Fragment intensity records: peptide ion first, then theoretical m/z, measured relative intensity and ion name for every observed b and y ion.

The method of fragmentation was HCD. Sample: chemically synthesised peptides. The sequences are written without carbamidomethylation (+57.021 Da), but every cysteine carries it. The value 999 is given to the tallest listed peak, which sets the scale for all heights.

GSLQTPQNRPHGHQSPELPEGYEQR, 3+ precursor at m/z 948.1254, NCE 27
175.119	46	y1
258.145	40	b3
303.178	180	y2
386.203	65	b4
432.220	32	y3
487.251	122	b5
609.293	52	y10++
652.305	146	y5
705.853	244	b13++
716.839	35	y12++
769.882	349	b14++
785.368	67	y13++
813.398	465	b15++
813.879	468	y14++
861.925	30	b16++
878.400	344	y7
926.446	221	b17++
930.935	148	y16++
982.506	103	b9
982.988	264	b18++
991.484	85	y8
1008.985	67	y17++
1066.007	54	y18++
1096.036	73	b20++
1178.562	999	y20++
1216.618	98	b11
1217.580	429	y10
1229.086	266	y21++
1270.599	70	b23++
1273.640	44	b12
1293.116	75	y22++
1304.612	216	y11
1432.670	86	y12
1626.751	32	y14

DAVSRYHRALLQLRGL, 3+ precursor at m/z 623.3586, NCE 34
132.102	719	y1
187.071	999	b2
189.123	367	y2
286.140	202	b3
415.201	145	b7++
493.252	408	b8++
529.273	283	b5
588.870	197	y10++
641.854	388	b11++
670.401	413	y11++
699.451	457	y6
705.884	761	b12++
812.535	625	y7
883.572	553	y8

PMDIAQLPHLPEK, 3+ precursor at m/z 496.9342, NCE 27
147.113	289	y1
187.108	18	y3++
229.101	280	b2
312.179	41	y5++
344.127	310	b3
360.706	561	y6++
373.208	478	y3
417.248	78	y7++
457.212	186	b4
481.277	107	y8++
486.292	172	y4
502.255	183	b9++
516.795	375	y9++
528.249	186	b5
558.797	111	b10++
573.338	189	y10++
623.351	165	y5
630.851	948	y11++
656.307	322	b6
671.845	209	b12++
696.371	666	y12++
720.404	999	y6
769.391	86	b7
833.488	178	y7
961.547	74	y8
1032.584	98	y9

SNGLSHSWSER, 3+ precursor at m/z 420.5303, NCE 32
175.119	343	y1
202.082	148	b2
259.104	59	b3
304.162	54	y2
391.194	311	y3
401.186	335	y6++
444.702	338	y7++
501.244	44	y8++
529.754	226	y9++
577.273	310	y4
664.305	999	y5
801.364	192	y6
888.396	213	y7

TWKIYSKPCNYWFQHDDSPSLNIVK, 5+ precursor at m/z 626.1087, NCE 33
147.113	673	y1
246.181	775	y2
288.134	876	b2
359.265	249	y3
385.742	201	y7++
416.229	161	b3
429.258	110	y8++
473.308	999	y4
529.313	457	b4
586.392	617	y5
612.815	142	y11++
639.819	108	b10++
673.424	526	y6
692.377	129	b5
719.000	94	b16+++
721.350	81	b11++
757.342	331	b17+++
770.477	161	y7
786.353	476	b18+++
814.390	98	b12++
843.418	77	y14++
907.504	76	b7
1179.026	78	b18++

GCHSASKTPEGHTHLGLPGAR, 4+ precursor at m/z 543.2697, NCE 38
175.119	263	y1
178.063	36	b3++
200.619	115	y4++
218.059	109	b2
303.178	118	y3
355.118	165	b3
400.230	960	y4
410.743	82	y8++
442.150	176	b4
447.906	66	y13+++
461.267	39	y9++
513.187	125	b5
513.314	74	y5
529.796	63	y10++
558.307	160	y11++
570.336	999	y6
600.219	151	b6
622.828	120	y12++
671.355	384	y13++
675.796	39	b13++
683.420	586	y7
721.879	83	y14++
728.314	87	b7
820.479	325	y8
829.379	94	b16++
921.526	249	y9
1115.607	50	y11

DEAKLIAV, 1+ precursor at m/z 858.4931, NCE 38
189.123	40	y2
245.077	999	b2
316.114	353	b3
444.209	170	b4
557.293	805	b5
670.377	48	b6

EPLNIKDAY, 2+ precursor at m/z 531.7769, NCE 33
182.081	999	y1
227.103	53	b2
253.118	121	y2
340.187	11	b3
362.187	4	y6++
368.145	24	y3
418.729	16	y7++
454.230	93	b4
467.256	179	y8++
496.240	721	y4
567.314	37	b5
609.324	230	y5
723.367	228	y6
810.436	5	b7
836.451	105	y7
881.473	14	b8
933.504	8	y8

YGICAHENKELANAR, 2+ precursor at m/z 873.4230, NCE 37
175.119	369	y1
221.092	321	b2
246.156	121	y2
334.176	156	b3
360.199	210	y3
431.236	214	y4
494.207	102	b4
537.245	98	b9++
544.320	524	y5
591.305	454	y10++
626.823	114	y11++
673.363	333	y6
702.303	178	b6
706.839	313	y12++
763.381	103	y13++
791.891	120	y14++
801.458	330	y7
831.345	69	b7
915.501	769	y8
1044.543	999	y9
1181.602	759	y10
1252.639	436	y11
1412.670	155	y12

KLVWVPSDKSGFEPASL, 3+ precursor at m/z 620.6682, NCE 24
132.102	521	y1
219.134	936	y2
242.186	42	b2
290.171	21	y3
313.705	12	b5++
341.255	157	b3
362.231	7	b6++
387.224	335	y4
516.266	18	y5
527.334	179	b4
570.824	12	b10++
599.335	76	b11++
617.801	57	y12++
626.402	999	b5
672.869	39	b12++
720.356	20	y7
737.390	685	b13++
785.917	35	b14++
821.435	613	b15++
864.951	307	b16++
866.451	38	y16++
925.514	33	b8
1234.595	22	y12